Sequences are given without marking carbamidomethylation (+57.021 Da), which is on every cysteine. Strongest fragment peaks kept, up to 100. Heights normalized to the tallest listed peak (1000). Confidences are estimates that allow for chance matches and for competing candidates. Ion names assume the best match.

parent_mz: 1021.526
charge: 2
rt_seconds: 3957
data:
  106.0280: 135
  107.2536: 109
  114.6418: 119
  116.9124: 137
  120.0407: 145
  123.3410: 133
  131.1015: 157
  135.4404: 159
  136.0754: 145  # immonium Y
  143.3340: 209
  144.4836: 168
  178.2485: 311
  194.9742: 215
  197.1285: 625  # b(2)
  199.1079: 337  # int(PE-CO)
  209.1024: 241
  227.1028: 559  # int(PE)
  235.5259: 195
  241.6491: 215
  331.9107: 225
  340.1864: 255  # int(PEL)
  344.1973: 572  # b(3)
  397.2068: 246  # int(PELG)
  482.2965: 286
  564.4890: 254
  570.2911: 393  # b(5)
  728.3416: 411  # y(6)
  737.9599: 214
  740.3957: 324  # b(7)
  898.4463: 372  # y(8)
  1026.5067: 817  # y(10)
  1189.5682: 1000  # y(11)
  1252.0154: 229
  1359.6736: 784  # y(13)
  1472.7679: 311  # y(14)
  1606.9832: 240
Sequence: [+26.0157]-LGFPELGLYGAGISTMFSR (very likely)
Modified residues: an acetaldehyde adduct on the N-terminus; Matched intensity: 64%; Bonds covered: 9 of 18; Residues whose order the peaks leave open: L1-G2, P4-E5, G10-A11, G12-I13, S14-R19

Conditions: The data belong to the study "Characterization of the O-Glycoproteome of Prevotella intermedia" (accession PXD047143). The analysed material came from Prevotella intermedia ATCC 25611 = DSM 20706. Experimental condition: strain: ATCC 25611. The proteins were cleaved with trypsin. Note that the instrument was Orbitrap Fusion Lumos.